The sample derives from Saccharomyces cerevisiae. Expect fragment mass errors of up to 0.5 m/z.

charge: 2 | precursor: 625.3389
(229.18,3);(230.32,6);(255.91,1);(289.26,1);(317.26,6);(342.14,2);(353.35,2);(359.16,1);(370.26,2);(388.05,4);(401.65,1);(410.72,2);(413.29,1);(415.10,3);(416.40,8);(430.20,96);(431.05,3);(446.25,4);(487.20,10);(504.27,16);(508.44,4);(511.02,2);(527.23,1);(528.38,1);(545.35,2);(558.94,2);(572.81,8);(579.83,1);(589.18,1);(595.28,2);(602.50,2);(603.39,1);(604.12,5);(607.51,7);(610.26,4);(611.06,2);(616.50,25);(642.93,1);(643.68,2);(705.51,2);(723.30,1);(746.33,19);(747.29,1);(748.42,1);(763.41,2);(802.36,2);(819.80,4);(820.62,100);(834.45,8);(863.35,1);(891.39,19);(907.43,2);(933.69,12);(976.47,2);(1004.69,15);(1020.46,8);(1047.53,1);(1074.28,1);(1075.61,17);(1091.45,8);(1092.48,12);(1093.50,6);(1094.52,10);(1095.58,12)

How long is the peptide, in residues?
The peptide has 8 residues.

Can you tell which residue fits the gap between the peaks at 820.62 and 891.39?
The two peaks differ by 70.77; this matches alanine (A), residue mass 71.04.

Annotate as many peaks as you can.
504.27 [y3], 820.62 [y6], 410.72 [y6++], 891.39 [y7], 446.25 [y7++], 430.20 [b2], 746.33 [b5], 487.20 [y3-NH3], 802.36 [y6-H2O], 616.50 [prec-H2O++], 431.05 [b2 isotope], 747.29 [b5 isotope]

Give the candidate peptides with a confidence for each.
[TMT6plex]-EANTTRSK[GG]
Probability correct: 0.85
Other possibilities: none close

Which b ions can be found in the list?
b2 and b5.

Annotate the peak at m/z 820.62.
mz=820.62; ion=y6; description=the last 6 residues (NTTRSK), charge 1+

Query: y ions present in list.
y3, y6 and y7.